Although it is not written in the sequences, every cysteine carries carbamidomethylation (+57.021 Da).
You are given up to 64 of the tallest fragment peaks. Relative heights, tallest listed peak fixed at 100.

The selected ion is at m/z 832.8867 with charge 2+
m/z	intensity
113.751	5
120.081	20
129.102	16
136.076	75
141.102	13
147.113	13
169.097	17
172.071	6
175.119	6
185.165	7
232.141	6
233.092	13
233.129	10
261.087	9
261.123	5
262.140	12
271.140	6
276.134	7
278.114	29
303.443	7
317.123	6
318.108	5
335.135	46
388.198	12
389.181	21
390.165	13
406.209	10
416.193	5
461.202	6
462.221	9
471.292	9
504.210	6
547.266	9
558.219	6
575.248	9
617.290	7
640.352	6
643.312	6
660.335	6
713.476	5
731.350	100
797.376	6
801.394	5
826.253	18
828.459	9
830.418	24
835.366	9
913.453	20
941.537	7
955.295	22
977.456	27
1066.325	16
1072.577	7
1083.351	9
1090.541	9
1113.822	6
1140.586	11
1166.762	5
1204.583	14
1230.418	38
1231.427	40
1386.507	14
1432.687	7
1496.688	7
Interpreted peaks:
175.119 → y1 +R
232.141 → y2 +G
547.266 → y5 +PSM
731.350 → y7 +PS
830.418 → y8 +V
977.456 → y9 +M[+15.9949]
1090.541 → y10 +L
1204.583 → y11 +N
1496.688 → y13 +YE
797.376 → y14++ +P
169.097 → b2 +AP
461.202 → b4 +YE
575.248 → b5 +N
835.366 → b7 +LM[+15.9949]
913.453 → y9-CH4SO
1140.586 → y11-CH4SO
1432.687 → y13-CH4SO
558.219 → b5-NH3
141.102 → a2
390.165 → internal PYE
504.210 → internal PYEN
617.290 → internal PYENL
136.076 → imm(Y)
Leading candidate: APYENLM[+15.9949]VPSPSMGR
Probability: 90%
Not ruled out: none
Modified residues: oxidation on M7
Chemical formula: C71H113N19O23S2
Calculated mass: 1663.7698 Da
Matched intensity: 44%
Backbone bonds with an ion: 10 of 14
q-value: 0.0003
From protein: MPT51/MPB51 antigen (mpt51, P9WQN7)
Species: Mycobacterium tuberculosis
Residues the ladder does not order: Y3-E4, P9-S10, P11-M13

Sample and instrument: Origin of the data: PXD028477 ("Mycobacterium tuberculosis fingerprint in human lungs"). Species listed for the study: Homo sapiens and Mycobacterium tuberculosis H37Rv. Recorded for this sample: material: exhaled breath condensate; extract: total protein, trypsin digest. Enzyme used for proteolysis: trypsin. Instrument = Q Exactive HF-X.